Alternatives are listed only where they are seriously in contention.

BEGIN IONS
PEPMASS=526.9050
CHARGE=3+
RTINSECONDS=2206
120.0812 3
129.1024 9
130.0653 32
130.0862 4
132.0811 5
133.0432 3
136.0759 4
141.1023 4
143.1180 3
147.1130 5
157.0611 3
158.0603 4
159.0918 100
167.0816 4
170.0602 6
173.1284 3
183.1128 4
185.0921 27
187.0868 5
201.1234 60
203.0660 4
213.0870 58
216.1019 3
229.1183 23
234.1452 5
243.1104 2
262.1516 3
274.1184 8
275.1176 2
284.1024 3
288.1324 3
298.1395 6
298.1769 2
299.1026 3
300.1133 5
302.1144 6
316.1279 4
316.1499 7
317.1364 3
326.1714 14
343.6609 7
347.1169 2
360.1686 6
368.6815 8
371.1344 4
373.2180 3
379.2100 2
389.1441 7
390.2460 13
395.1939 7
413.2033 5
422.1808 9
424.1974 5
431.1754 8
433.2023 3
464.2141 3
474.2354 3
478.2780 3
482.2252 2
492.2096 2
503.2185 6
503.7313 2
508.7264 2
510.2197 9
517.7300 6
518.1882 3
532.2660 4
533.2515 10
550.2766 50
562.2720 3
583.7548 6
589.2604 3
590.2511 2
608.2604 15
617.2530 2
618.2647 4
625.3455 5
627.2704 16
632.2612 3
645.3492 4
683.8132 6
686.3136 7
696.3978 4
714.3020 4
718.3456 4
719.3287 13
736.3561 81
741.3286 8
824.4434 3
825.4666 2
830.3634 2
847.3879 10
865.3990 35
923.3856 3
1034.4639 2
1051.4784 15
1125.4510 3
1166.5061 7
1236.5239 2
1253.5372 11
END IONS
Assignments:
y1 +K: 147.1130
y2 +S: 234.1452
y3 +R: 390.2460
y4 +C[Carbamidomethyl]: 550.2766
y5 +W: 736.3561
y5++: 368.6815
y6 +E: 865.3990
y6++: 433.2023
y7 +W: 1051.4784
y8 +D: 1166.5061
y8++: 583.7548
y9 +S: 1253.5372
y9++: 627.2704
y10++ +L: 683.8132
y11++ +D: 741.3286
b2 +PD: 213.0870
b3 +L: 326.1714
b4 +S: 413.2033
y1-H2O: 129.1024
y1-NH3: 130.0862
y3-NH3: 373.2180
y4-H2O: 532.2660
y4-NH3: 533.2515
y5-H2O: 718.3456
y5-NH3: 719.3287
y5-NH3++: 360.1686
y6-H2O: 847.3879
y6-H2O++: 424.1974
y7-NH3++: 517.7300
y9-H2O++: 618.2647
b4-H2O: 395.1939
b5-H2O: 510.2197
a2: 185.0921
a3: 298.1769
int. LS-CO: 173.1284
int. LS-H2O: 183.1128
int. LS: 201.1234
int. SD: 203.0660
int. DL: 229.1183
int. DW-CO: 274.1184
int. WE-CO: 288.1324
int. DLS-H2O: 298.1395
int. DW: 302.1144
int. WE: 316.1279
int. DLS: 316.1499
int. C[Carbamidomethyl]R: 317.1364
int. WC[Carbamidomethyl]: 347.1169
int. SDW-H2O: 371.1344
int. SDW: 389.1441
int. DLSD: 431.1754
int. WC[Carbamidomethyl]R: 503.2185
int. SDWE: 518.1882
int. WC[Carbamidomethyl]RS: 590.2511
int. EWC[Carbamidomethyl]R: 632.2612
immonium C(cam): 133.0432
immonium W: 159.0918
Best candidate: PDLSDWEWC[Carbamidomethyl]RSK
Match confidence: secure, 99%
Runners-up: none
PTMs: carbamidomethylation on C9 | Precursor mass error: -0.1 ppm | Intensity explained: 79% | Cleavages seen: 11 of 11 | Observed mass: 1577.693 Da | Order taken from the database: none

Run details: Conditions of this sample: run type: standard. The fragments were produced by HCD. Source: synthetic peptides.